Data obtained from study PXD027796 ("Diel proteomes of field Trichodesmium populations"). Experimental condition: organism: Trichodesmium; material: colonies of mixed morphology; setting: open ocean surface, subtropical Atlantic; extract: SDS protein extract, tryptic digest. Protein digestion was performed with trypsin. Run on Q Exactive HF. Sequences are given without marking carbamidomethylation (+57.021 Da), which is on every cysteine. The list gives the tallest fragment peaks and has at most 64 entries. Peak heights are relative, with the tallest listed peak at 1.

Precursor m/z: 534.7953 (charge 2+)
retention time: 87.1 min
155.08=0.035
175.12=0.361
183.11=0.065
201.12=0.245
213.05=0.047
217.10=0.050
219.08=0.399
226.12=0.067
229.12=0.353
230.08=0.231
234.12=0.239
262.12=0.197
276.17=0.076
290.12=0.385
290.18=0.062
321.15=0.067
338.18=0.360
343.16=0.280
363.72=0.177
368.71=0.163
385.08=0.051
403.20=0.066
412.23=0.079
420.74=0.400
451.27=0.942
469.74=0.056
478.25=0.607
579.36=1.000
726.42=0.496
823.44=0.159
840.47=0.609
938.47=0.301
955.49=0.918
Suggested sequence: IDNFKIYR
Estimated confidence: 99%
Other possibilities: none found
PTMs: none; Formula: C50H77N13O13; Calculated mass: 1067.5764 Da; Error: -0.3 ppm; Explained intensity: 82%; Bonds covered: 7 of 7; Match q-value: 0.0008; Observed mass: 1067.576 Da
Identified fragments: 175.12 y1, 338.18 y2, 451.27 y3, 579.36 y4, 290.18 y4^2, 726.42 y5, 363.72 y5^2, 840.47 y6, 420.74 y6^2, 955.49 y7, 478.25 y7^2, 229.12 b2, 343.16 b3, 321.15 y2-NH3, 823.44 y6-NH3, 412.23 y6-NH3^2, 938.47 y7-NH3, 469.74 y7-NH3^2, 201.12 a2, 230.08 internal DN, 276.17 internal FK